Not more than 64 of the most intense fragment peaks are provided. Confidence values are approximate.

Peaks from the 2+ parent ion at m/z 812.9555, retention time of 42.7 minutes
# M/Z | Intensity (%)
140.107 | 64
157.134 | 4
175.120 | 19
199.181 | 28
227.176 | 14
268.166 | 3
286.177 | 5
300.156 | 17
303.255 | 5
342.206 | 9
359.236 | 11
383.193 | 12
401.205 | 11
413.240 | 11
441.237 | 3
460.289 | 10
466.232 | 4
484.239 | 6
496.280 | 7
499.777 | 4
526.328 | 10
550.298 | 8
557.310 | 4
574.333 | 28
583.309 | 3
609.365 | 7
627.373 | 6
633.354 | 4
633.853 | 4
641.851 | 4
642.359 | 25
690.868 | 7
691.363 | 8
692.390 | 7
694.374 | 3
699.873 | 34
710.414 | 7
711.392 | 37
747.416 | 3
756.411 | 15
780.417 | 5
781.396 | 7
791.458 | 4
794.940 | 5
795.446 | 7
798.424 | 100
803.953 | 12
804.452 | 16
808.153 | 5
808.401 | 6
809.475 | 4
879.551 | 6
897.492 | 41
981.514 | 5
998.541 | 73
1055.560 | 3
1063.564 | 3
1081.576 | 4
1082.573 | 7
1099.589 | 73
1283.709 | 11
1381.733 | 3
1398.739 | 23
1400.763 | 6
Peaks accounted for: 175.120 (y1); 199.181 (a2); 227.176 (b2); 268.166 (int. K[+56.0262]T-H2O); 286.177 (int. K[+56.0262]T); 300.156 (int. DK[+56.0262]); 342.206 (b3); 383.193 (int. DK[+56.0262]T-H2O); 401.205 (int. DK[+56.0262]T); 413.240 (int. LDK[+56.0262]); 460.289 (y3); 499.777 (y8++); 526.328 (b4); 550.298 (y9++); 557.310 (y4-NH3); 574.333 (y4); 609.365 (b5-H2O); 627.373 (b5); 633.354 (y10-H2O++); 633.853 (y10-H2O++ M+1); 642.359 (y10++); 690.868 (y11-H2O++); 691.363 (y11-NH3++); 699.873 (y11++); 710.414 (b6-H2O); 711.392 (y5); 747.416 (y12-H2O++); 756.411 (y12++); 780.417 (y6-H2O); 781.396 (y6-NH3); 798.424 (y6); 803.953 (parent-H2O++); 804.452 (parent-H2O++ M+1); 809.475 (b7-H2O); 897.492 (y7); 981.514 (y8-NH3); 998.541 (y8); 1081.576 (y9-H2O); 1099.589 (y9); 1283.709 (y10); 1398.739 (y11)
Possible sequences:
1. LLDK[+56.0262]TTVSHNTK[+56.0262]R (prob. 90%)
Chemical formula: C70H121N21O23; Monoisotopic mass: 1623.8944 Da; Explained intensity: 80%; Bonds covered: 11 of 12; Species: Homo sapiens; Observed mass: 1623.896 Da; Residues whose order the peaks leave open: T11-K12

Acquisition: The sample under study is from Homo sapiens. The digestion used trypsin. Tandem mass spectra were obtained on Q Exactive HF by means of HCD fragmentation.